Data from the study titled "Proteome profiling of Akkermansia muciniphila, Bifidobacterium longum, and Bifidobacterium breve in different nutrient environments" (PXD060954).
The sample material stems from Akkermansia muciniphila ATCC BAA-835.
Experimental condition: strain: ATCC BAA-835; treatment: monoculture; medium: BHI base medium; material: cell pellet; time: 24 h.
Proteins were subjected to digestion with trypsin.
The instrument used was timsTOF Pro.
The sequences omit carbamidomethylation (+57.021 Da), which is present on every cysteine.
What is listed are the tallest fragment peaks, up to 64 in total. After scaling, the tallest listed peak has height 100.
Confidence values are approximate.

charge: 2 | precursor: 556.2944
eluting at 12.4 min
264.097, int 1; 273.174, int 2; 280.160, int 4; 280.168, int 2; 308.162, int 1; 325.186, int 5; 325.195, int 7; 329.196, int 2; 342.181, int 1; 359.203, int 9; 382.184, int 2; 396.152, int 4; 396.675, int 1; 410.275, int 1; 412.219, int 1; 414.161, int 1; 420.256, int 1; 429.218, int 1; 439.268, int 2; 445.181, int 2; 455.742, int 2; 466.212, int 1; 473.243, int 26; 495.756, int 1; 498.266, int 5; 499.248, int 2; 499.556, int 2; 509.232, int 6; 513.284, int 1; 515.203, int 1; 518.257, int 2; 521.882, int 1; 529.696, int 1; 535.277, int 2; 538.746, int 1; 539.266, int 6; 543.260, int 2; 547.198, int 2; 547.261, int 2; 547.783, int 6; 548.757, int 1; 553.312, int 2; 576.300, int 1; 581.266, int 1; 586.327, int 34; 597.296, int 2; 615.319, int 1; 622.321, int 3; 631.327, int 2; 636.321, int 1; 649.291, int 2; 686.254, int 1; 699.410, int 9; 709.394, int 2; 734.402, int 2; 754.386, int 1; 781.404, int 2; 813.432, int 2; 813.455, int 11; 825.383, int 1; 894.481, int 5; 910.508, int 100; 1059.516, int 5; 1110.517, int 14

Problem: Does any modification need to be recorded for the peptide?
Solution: No, none.

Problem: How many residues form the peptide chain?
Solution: Residues: 10.

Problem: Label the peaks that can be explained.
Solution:
325.186 → int. PNL
342.181 → y3-NH3
359.203 → y3
396.152 → b4-NH3
412.219 → int. LNPS
473.243 → y4
509.232 → b5-NH3
547.783 → parent-NH3^2
586.327 → y5
622.321 → b6-NH3
699.410 → y6
813.455 → y7
910.508 → y8

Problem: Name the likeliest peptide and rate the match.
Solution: SNPNLLNPSR [confident]

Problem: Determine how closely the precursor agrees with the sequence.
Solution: Theoretical m/z = 556.2964, thus error = -3.5 ppm.

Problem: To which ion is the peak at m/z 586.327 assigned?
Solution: Peak m/z 586.327 -> y5: the last 5 residues (LNPSR), charge 1+.